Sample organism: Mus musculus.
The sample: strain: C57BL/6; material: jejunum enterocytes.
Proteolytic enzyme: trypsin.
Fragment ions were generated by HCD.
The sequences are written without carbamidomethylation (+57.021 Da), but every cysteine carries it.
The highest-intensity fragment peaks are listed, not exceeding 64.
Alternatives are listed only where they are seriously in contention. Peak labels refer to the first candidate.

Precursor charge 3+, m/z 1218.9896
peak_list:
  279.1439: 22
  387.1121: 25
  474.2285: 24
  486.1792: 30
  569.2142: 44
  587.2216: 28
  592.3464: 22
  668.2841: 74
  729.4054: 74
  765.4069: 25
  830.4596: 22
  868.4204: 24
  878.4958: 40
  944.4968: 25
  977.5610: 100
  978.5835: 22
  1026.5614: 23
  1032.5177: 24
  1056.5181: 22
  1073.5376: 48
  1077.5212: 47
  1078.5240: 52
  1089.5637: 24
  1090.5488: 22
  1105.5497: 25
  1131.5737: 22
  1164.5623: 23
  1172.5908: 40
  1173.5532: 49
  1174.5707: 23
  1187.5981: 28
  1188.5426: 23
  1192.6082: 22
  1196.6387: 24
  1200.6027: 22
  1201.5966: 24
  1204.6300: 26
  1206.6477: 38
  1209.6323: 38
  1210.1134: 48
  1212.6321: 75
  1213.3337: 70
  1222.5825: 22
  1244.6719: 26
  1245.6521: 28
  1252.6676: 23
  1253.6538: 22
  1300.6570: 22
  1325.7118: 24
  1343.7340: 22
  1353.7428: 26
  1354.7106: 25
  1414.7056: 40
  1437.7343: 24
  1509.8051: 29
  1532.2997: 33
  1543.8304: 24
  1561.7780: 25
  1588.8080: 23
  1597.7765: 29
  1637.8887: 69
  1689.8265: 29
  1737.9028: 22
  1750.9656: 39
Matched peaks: no ion series assigned
Best hit: none found